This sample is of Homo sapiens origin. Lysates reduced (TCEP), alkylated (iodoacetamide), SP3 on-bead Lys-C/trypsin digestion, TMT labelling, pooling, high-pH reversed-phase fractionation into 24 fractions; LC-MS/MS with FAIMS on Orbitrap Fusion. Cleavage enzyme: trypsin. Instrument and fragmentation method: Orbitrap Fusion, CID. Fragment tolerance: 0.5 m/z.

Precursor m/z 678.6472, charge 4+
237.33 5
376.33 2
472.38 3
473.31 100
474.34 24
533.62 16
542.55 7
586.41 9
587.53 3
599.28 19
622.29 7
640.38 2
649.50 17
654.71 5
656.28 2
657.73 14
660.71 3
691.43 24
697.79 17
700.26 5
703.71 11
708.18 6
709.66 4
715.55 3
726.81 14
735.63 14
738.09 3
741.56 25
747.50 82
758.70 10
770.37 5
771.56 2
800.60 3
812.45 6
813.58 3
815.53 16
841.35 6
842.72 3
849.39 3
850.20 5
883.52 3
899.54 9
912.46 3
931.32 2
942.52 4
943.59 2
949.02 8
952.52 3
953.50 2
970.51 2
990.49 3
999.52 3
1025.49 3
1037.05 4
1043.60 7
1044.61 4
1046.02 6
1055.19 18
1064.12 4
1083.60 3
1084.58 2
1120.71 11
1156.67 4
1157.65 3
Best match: TALLDAAGVASLLTTAEVVVTEIPK[+229.1629]
Estimated probability: 0.98
Modified residues: a TMT 6/10/11-plex tag on K25
Calculated monoisotopic mass: 2710.5571 Da
Precursor error: +1.0 ppm
Backbone bonds with an ion: 13 of 24
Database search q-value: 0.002
Species: Homo sapiens
Order not fixed by the main ion series: T1-A7, G8-V9, E17-T21
Interpreted peaks: 376.33 y1 | 473.31 y2 | 474.34 y2+i | 533.62 b12-H2O^2 | 586.41 y3 | 587.53 y3+i | 599.28 b13^2 | 649.50 b14^2 | 656.28 b7 | 657.73 y10^2 | 715.55 y4 | 726.81 b16-H2O^2 or b16-NH3^2 | 735.63 b16^2 | 758.70 y12^2 | 812.45 b9 | 813.58 b9+i | 883.52 b10 | 952.52 b11-H2O | 953.50 b11-H2O+i | 970.51 b11 | 1083.60 b12